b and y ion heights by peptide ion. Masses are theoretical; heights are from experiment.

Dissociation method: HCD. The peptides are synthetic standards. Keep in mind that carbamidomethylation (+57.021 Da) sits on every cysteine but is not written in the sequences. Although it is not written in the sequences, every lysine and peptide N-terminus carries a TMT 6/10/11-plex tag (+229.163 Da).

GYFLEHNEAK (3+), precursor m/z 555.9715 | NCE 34
287.192(5) b1
376.276(50) y1
414.232(66) y5^2+
447.313(93) y2
450.255(24) b2
478.754(3) y6^2+
488.758(74) b6^2+
535.296(3) y7^2+
545.780(52) b7^2+
576.355(71) y3
597.323(59) b3
608.830(2) y8^2+
610.301(24) b8^2+
645.819(5) b9^2+
690.398(84) y4
710.407(45) b4
827.457(9) y5
839.450(100) b5
956.500(2) y6
976.509(3) b6

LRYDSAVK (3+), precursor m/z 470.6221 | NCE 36
331.713(3) b3^2+
376.276(41) y1
389.226(100) b4^2+
432.742(5) b5^2+
456.255(3) y6^2+
468.261(7) b6^2+
475.344(27) y2
517.795(7) b7^2+
546.381(18) y3
633.413(49) y4
748.440(7) y5
777.446(4) b4
935.515(2) b6
1034.583(3) b7

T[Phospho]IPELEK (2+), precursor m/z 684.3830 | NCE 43
376.276(100) y1
411.184(32) b1
422.753(7) y5^2+
505.318(40) y2
524.268(2) b2
618.402(46) y3
747.445(16) y4
844.498(98) y5
957.582(11) y6

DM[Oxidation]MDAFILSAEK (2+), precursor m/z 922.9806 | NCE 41
345.197(100) b1
376.276(89) y1
492.233(11) b2
505.318(39) y2
576.355(36) y3
623.273(3) b3
663.387(69) y4
738.300(21) b4
776.472(49) y5
809.337(13) b5
889.556(20) y6
956.406(16) b6
1036.624(11) y7
1069.490(5) b7
1107.661(18) y8
1182.574(2) b8
1222.688(7) y9
1353.729(3) y10

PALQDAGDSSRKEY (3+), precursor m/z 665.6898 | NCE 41
182.081(6) y1
327.223(10) b1
398.260(100) b2
412.745(3) y4^2+
456.261(5) y5^2+
499.777(86) y6^2+
511.344(64) b3
557.291(3) y7^2+
585.801(2) y8^2+
621.320(51) y9^2+
639.403(23) b4
664.344(3) b11^2+
668.382(23) y3
678.833(5) y10^2+
742.863(3) y11^2+
754.430(59) b5
799.405(4) y12^2+
825.467(7) b6
834.923(5) y13^2+
882.488(4) b7
997.515(17) b8
998.547(24) y6
1170.595(4) y8
1241.632(6) y9
1356.659(2) y10

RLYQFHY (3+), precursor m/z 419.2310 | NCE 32
182.081(29) y1
193.639(3) b1^2+
319.140(12) y2
331.713(11) b3^2+
386.271(3) b1
395.742(100) b4^2+
466.208(3) y3
469.276(63) b5^2+
537.806(16) b6^2+
662.419(6) b3
790.477(38) b4
937.546(28) b5

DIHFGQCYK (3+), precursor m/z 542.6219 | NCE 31
270.173(1) y2^2+
298.174(74) b3^2+
345.197(24) b1
350.189(12) y3^2+
371.708(24) b4^2+
376.276(55) y1
400.219(38) b5^2+
414.218(5) y4^2+
442.729(3) y5^2+
458.281(46) b2
464.248(45) b6^2+
516.263(10) y6^2+
539.339(68) y2
544.263(16) b7^2+
584.792(6) y7^2+
595.340(100) b3
641.334(7) y8^2+
699.370(87) y3
742.409(10) b4
799.430(15) b5
827.428(18) y4
884.450(53) y5
927.489(10) b6
1031.518(14) y6

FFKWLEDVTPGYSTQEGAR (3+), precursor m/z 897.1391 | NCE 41
175.119(28) y1
246.156(3) y2
303.178(32) y3
377.239(38) b1
432.220(8) y4
441.286(25) b3^2+
524.307(17) b2
533.252(3) y10^2+
534.326(26) b4^2+
560.279(5) y5
590.868(18) b5^2+
655.389(20) b6^2+
661.326(6) y6
712.903(100) b7^2+
748.358(12) y7
762.437(7) b8^2+
812.961(7) b9^2+
881.565(7) b3
968.443(12) y9
1065.496(35) y10
1166.544(5) y11
1265.612(10) y12
1380.639(3) y13
1424.798(3) b7

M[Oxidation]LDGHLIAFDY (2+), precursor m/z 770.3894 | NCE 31
182.081(2) y1
297.108(6) y2
377.206(3) b1
400.202(100) b5^2+
444.177(3) y3
456.744(72) b6^2+
490.290(1) b2
513.286(27) b7^2+
515.214(1) y4
548.805(27) b8^2+
605.317(6) b3
622.339(2) b9^2+
662.338(8) b4
679.852(8) b10^2+
799.397(19) b5
912.481(6) b6
1025.565(3) b7
1096.602(1) b8

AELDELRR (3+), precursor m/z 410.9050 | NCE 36
166.114(3) y2^2+
175.119(70) y1
222.656(80) y3^2+
287.177(87) y4^2+
301.207(36) b1
331.220(4) y2
344.690(5) y5^2+
401.233(17) y6^2+
430.250(100) b2
444.304(5) y3
465.754(9) y7^2+
543.334(23) b3
573.347(5) y4
658.361(68) b4
688.374(4) y5
787.404(16) b5
900.488(3) b6

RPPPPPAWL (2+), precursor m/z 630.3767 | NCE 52
132.102(2) y1
318.181(3) y2
339.218(100) b4^2+
386.271(15) b1
387.745(59) b5^2+
389.218(2) y3
436.271(7) b6^2+
483.324(3) b2
486.271(3) y4
583.324(6) y5
680.377(2) y6
777.429(1) y7

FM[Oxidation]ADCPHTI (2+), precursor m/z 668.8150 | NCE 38
132.102(4) y1
233.150(13) y2
370.208(20) y3
377.239(16) b1
467.261(16) y4
524.274(15) b2
552.744(30) b7^2+
595.311(10) b3
603.268(14) b8^2+
627.292(8) y5
710.338(76) b4
870.369(100) b5
1104.480(3) b7